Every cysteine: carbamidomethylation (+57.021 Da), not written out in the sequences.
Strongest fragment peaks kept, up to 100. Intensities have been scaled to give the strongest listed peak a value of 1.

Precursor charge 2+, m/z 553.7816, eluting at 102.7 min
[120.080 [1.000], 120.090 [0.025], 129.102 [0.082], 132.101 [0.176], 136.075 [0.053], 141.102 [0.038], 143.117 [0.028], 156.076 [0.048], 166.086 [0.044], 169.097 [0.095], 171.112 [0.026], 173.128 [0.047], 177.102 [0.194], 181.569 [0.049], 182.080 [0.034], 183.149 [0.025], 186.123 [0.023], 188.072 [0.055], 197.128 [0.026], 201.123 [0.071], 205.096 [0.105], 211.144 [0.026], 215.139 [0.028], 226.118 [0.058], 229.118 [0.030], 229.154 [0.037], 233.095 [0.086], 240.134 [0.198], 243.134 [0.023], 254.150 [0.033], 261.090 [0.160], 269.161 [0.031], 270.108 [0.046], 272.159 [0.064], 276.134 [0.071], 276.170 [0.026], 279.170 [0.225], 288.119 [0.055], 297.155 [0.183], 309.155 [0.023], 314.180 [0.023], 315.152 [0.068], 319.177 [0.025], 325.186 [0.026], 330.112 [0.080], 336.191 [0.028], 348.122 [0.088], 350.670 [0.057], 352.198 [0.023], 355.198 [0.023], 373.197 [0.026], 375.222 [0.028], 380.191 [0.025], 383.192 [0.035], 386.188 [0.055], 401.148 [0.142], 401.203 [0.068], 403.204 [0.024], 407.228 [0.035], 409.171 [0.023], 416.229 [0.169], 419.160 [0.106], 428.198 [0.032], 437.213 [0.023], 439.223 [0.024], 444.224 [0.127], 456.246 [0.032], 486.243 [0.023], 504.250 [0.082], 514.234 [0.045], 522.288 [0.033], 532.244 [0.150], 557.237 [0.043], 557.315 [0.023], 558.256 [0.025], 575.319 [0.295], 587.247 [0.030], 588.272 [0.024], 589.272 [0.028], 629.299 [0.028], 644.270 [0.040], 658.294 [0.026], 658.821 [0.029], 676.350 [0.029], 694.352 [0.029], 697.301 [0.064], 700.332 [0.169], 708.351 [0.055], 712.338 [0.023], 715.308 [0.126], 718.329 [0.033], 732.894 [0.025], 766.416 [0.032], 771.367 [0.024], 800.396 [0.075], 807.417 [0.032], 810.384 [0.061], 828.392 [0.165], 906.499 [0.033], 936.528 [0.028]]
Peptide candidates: {"MESALPAAGFL": "99%"}
PTMs: none
Formula: C50H79N11O15S
Precursor mass error: +0.8 ppm
Intensity explained: 65%
Cleavages seen: 9 of 10
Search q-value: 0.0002
Organism: Homo sapiens
Precursor neutral mass: 1105.549 Da
Residues the ladder does not order: M1-E2
Peak identities: 120.080 imm. F, 132.101 y1, 141.102 internal PA-CO, 169.097 internal PA, 177.102 internal GF-CO, 183.149 internal LP-CO, 205.096 internal GF, 211.144 internal LP, 233.095 a2, 240.134 internal PAA, 254.150 internal SAL-H2O, 261.090 b2, 270.108 internal ESA-H2O, 272.159 internal SAL, 276.134 internal AGF, 279.170 y2, 288.119 internal ESA, 297.155 internal PAAG, 330.112 b3-H2O, 336.191 y3, 348.122 b3, 401.148 b4-H2O, 401.203 internal ESAL, 407.228 y4, 419.160 b4, 444.224 internal PAAGF, 504.250 a5, 514.234 b5-H2O, 532.244 b5, 575.319 y6, 629.299 b6, 700.332 b7, 771.367 b8, 800.396 a9, 810.384 b9-H2O, 828.392 b9

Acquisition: The biological material was derived from Homo sapiens. The peptides result from digestion with chymotrypsin. Recorded with HCD fragmentation (instrument: Orbitrap Eclipse).